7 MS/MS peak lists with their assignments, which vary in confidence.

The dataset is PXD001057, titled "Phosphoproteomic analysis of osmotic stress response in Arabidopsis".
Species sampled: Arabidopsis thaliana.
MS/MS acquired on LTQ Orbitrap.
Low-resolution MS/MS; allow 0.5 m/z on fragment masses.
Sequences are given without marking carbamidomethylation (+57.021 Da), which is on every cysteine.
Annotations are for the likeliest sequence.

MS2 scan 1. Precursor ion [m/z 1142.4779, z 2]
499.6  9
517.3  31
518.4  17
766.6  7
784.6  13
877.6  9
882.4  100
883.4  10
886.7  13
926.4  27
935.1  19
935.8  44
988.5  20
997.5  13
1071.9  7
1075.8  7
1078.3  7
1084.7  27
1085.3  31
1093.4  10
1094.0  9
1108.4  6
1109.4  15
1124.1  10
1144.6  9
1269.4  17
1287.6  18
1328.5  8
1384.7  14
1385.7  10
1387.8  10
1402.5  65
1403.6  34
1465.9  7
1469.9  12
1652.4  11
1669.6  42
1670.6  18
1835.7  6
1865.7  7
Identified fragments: none made
Plausible peptides: unidentified
Neutral mass: 2282.941 Da

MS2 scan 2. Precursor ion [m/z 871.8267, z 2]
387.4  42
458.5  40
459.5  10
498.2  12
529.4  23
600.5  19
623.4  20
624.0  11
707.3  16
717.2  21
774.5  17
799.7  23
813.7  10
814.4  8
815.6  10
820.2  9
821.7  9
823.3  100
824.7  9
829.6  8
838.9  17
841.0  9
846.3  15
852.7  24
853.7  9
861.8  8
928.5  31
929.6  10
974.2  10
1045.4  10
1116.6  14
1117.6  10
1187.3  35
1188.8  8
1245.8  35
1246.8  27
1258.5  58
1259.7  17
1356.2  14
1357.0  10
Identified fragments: y3+ +PDR = 387.4, y4+ +A = 458.5, y5+ +A = 529.4, y6+ +A = 600.5, y9+ +GAA = 799.7, y10+ +E = 928.5, y13+ +PGY = 1245.8, y13++ = 623.4, y14++ +S[Phospho] = 707.3, b3+ +S[Phospho]YS[Phospho] = 498.2, b6+ +PGY = 815.6, b6-H3PO4+ = 717.2, b7-H3PO4+ = 846.3, b10-H3PO4+ = 1045.4, b11-H3PO4+ = 1116.6, b13-H3PO4+ = 1258.5, precursor-H3PO4++ = 823.3, y4+ isotope = 459.5, y10+ isotope = 929.6, b11-H3PO4+ isotope = 1117.6, y13+ isotope = 1246.8, b13-H3PO4+ isotope = 1259.7
Plausible peptides:
  S[Phospho]YS[Phospho]PGYEGAAAAAPDR, 90%
Calculated monoisotopic mass: 1741.6386 Da
Neutral mass: 1741.639 Da

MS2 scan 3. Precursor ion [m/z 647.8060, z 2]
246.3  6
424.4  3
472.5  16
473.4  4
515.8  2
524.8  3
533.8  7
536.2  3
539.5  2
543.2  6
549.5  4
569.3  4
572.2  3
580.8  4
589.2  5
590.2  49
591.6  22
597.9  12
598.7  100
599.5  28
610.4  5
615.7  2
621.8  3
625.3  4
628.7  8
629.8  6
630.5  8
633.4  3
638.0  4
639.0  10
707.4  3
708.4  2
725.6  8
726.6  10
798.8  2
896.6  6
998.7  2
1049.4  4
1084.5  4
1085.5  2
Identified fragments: y2+ +AR = 246.3, y4+ +PE = 472.5, y6+ +SS[Phospho] = 726.6, y8+ +GL = 896.6, y10+ +ST = 1084.5, y11++ +P = 591.6, b6+ = 569.3, b10+ = 1049.4, b8-H3PO4+ = 725.6, precursor-H3PO4++ = 598.7, precursor-H2O++ = 639.0, y4+ isotope = 473.4, y10+ isotope = 1085.5
Plausible peptides:
  IPSTGLSS[Phospho]PEAR, 90%
  IPSTGLS[Phospho]SPEAR, 10%
The peaks do not settle the modification site.
Calculated monoisotopic mass: 1293.5966 Da
Neutral mass: 1293.597 Da

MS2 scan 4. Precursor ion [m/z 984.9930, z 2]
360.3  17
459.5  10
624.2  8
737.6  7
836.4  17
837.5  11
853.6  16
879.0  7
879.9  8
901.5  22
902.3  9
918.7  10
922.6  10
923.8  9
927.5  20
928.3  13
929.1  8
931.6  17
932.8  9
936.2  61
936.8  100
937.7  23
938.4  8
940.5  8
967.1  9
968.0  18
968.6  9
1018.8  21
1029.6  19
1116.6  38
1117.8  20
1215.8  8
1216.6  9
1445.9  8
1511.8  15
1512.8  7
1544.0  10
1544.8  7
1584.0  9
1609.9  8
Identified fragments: y3+ +ANR = 360.3, y4+ +V = 459.5, y8+ = 901.5, y10+ +GA = 1029.6, y11+ +S = 1116.6, y12+ +V = 1215.8, y15+ +TNL = 1544.0, y18++ +GGV = 879.0, b9+ = 853.6, b17+ = 1609.9, y10-H3PO4+ = 931.6, y11-H3PO4+ = 1018.8, y15-H3PO4+ = 1445.9, b8-NH3+ = 737.6, b10-H2O+ = 922.6, precursor-H3PO4++ = 936.2, y11+ isotope = 1117.8
Plausible peptides:
  LVGGVTNLVSGASSS[Phospho]TVANR, 35%
  LVGGVTNLVSGAS[Phospho]SSTVANR, 30%
  LVGGVTNLVSGASS[Phospho]STVANR, 30%
  LVGGVTNLVSGASSST[Phospho]VANR, 5%
The peaks do not settle the modification site.
Neutral mass: 1967.971 Da

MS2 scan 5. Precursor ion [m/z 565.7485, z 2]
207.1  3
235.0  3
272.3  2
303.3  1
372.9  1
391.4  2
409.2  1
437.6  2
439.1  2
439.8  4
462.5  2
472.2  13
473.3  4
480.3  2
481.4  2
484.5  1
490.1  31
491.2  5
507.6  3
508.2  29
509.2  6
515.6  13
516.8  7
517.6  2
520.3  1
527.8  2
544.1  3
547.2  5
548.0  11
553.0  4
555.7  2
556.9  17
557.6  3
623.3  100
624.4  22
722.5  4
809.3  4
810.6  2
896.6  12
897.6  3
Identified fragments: y2+ +PR = 272.3, y3+ +S[Phospho] = 439.1, y5+ +PS = 623.3, y6+ +V = 722.5, y7+ +S = 809.3, y8+ +S = 896.6, b2+ +SF = 235.0, b5+ +SSV = 508.2, b5-H2O+ = 490.1, a2+ = 207.1, precursor-H2O++ = 556.9, b5-H2O+ isotope = 491.2, y8+ isotope = 897.6
Plausible peptides:
  SFSSVPSS[Phospho]PR, 95%
Calculated monoisotopic mass: 1129.4805 Da
Neutral mass: 1129.482 Da

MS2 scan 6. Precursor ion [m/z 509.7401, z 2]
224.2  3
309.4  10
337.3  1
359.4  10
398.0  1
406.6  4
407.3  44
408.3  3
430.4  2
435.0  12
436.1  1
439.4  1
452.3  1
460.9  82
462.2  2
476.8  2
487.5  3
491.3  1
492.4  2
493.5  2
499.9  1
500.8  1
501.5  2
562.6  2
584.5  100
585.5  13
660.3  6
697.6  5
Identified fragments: y3+ +PSR = 359.4, y4+ +A = 430.4, y5+ +G = 487.5, y6+ +P = 584.5, y7+ +I = 697.6, b7+ = 660.3, b3-H3PO4+ = 224.2, b4-H3PO4+ = 337.3, b7-H3PO4+ = 562.6, a4+ = 407.3, precursor-H3PO4++ = 460.9, y6+ isotope = 585.5
Plausible peptides:
  S[Phospho]GPIPGAPSR, 99%
Calculated monoisotopic mass: 1017.4645 Da
Neutral mass: 1017.466 Da

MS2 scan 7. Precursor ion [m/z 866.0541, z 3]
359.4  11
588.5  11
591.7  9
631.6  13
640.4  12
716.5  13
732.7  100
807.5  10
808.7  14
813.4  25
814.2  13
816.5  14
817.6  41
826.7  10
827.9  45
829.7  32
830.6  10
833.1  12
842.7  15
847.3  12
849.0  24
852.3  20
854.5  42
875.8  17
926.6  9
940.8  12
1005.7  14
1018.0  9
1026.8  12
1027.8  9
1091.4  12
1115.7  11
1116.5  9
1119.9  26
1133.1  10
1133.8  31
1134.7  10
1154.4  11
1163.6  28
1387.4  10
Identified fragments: none made
Plausible peptides: no peptide assigned
Neutral mass: 2595.140 Da